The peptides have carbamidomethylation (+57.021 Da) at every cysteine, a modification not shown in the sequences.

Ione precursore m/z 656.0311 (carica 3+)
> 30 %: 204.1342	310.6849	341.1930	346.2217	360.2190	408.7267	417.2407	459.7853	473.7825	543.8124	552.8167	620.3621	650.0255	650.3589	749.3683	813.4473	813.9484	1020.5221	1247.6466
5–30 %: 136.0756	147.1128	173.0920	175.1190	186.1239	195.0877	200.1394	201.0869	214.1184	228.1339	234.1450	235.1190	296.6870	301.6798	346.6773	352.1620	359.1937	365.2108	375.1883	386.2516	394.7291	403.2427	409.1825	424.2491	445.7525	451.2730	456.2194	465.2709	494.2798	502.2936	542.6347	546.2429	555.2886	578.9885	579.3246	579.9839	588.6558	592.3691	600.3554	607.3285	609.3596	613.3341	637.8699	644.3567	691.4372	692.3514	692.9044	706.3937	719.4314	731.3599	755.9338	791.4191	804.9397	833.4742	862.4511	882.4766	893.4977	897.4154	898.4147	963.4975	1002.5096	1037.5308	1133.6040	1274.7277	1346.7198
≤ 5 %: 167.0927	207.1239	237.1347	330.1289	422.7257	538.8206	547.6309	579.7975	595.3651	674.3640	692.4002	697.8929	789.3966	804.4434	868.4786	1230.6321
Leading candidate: RTKPHVNIGTIGHVDHGK - 99%
Mods: none
Molecular formula: C85H140N30O24
Calculated monoisotopic mass: 1965.0657 Da
Error: +2.9 ppm
Matched intensity: 74%
Cleavages seen: 14 of 17
Specificity: one end was not made by the enzyme
Order taken from the database: R1-K3, P4-H5
Labelled peaks: 147.11 y1; 167.09 internal GH-CO; 186.12 y2-H2O; 195.09 internal GH; 200.14 internal NI-CO; 204.13 y2; 207.12 internal PH-CO; 214.12 internal VN; 228.13 internal NI; 235.12 internal PH; 237.13 internal HV; 301.68 b5-H2O++; 310.68 b5++; 341.19 y3; 346.68 y6++; 352.16 internal HVD; 360.22 b6++; 375.19 y7++; 386.25 b3; 408.73 b7-NH3++; 409.18 internal GHVD; 417.24 b7++; 422.73 y8-H2O++; 456.22 y4; 465.27 b8-NH3++; 473.78 b8++; 502.29 b9++; 543.81 b10-H2O++; 552.82 b10++; 555.29 y5; 592.37 a5; 600.36 b11-H2O++; 609.36 b11++; 620.36 b5; 637.87 b12++; 650.03 precursor-H2O+++; 650.36 precursor-NH3+++; 691.44 a6; 692.35 y6; 697.89 b13-NH3++; 706.39 b13++; 719.43 b6; 731.36 y7-H2O; 749.37 y7; 755.93 b14++; 804.44 b15-H2O++; 804.94 b15-NH3++; 813.45 b15++; 813.95 b15++ isotope; 833.47 b7; 862.45 y8; 963.50 y9; 1002.51 y10-H2O; 1020.52 y10; 1133.60 y11; 1230.63 y12-NH3; 1247.65 y12; 1274.73 b12; 1346.72 y13

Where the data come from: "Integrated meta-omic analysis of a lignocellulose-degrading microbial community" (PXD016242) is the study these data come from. Recorded for this sample: organism: SEM1b microbial consortium (Ruminiclostridium thermocellum, Coprothermobacter proteolyticus, Methanothermobacter thermautotrophicus and others); material: cells from culture; medium: spruce cellulose medium; time: 23 h. enzyme=trypsin. Precursors were fragmented using HCD; instrument: Q Exactive.